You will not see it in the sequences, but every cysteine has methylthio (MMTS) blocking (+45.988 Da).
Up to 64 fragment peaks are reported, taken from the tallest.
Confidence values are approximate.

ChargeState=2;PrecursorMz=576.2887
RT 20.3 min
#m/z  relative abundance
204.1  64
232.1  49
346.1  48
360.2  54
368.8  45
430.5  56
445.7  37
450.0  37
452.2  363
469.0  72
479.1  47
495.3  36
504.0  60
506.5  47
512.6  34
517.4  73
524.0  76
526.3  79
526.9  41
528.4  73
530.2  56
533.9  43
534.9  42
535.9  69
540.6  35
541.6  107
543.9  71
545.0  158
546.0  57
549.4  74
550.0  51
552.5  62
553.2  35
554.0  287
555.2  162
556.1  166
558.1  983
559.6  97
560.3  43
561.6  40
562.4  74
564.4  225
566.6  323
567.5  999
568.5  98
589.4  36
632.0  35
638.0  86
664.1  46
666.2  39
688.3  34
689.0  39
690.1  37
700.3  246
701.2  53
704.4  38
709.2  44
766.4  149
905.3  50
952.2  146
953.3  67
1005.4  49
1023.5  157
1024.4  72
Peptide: KAGEGAADTFGK, probability 99%
Theoretical neutral mass: 1150.5619 Da | Mass error: +0.9 ppm | From protein: Hyaluronan/mRNA-binding protein domain-containing protein (vig-1, H2KYR1) | Order not fixed by the main ion series: G3-E4, A6-D8, T9-F10, G11-K12
Peak labels: 204.1 -> y2, 452.2 -> y4, 709.2 -> y7, 766.4 -> y8, 952.2 -> y10, 1023.5 -> y11, 700.3 -> b8, 567.5 -> prec-18^2+, 701.2 -> b8 isotope, 953.3 -> y10 isotope, 1024.4 -> y11 isotope

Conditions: The study covers Caenorhabditis elegans and Homo sapiens. The sample: material: whole worms; extract: anti-HA immunoprecipitate; method: Orbitrap Fusion, CID ion trap. Proteolysis was carried out with trypsin. The fragments were produced by CID. Low-resolution MS/MS; allow 0.5 m/z on fragment masses.